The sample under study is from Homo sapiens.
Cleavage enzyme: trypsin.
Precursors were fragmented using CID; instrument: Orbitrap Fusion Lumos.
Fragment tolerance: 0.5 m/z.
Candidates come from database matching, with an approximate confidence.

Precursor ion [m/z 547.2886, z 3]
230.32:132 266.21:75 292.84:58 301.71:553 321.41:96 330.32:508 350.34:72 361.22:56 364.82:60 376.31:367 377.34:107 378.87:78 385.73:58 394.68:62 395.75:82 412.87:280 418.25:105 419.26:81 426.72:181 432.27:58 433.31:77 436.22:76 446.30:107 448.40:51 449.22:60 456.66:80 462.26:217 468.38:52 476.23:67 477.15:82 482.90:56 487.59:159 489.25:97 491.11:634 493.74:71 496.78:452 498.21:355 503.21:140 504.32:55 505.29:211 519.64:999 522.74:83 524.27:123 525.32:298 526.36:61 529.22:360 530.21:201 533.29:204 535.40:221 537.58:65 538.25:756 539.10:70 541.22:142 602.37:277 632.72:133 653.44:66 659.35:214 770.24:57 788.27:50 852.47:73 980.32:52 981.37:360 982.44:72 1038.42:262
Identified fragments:
376.31,y1
489.25,y2
602.37,y3
301.71,y3 2+
659.35,y4
330.32,y4 2+
394.68,y5 2+
852.47,b4
426.72,b4 2+
981.37,b5
491.11,b5 2+
1038.42,b6
519.64,b6 2+
632.72,b8 2+ or y8 2+
982.44,b5 isotope
Likeliest peptide: (+229.16)-FT(+79.97)T(+79.97)LEGLLK(+229.16) [very strong]
PTMs: a TMT 6/10/11-plex tag on the N-terminus, phosphorylation on T2, phosphorylation on T3 and a TMT 6/10/11-plex tag on K9
Theoretical neutral mass: 1638.8441 Da
Precursor error: -0.1 ppm
Share of listed intensity explained: 42%
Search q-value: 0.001
Species: Homo sapiens
Observed mass: 1638.844 Da
Stretches of unproven order: F1-L4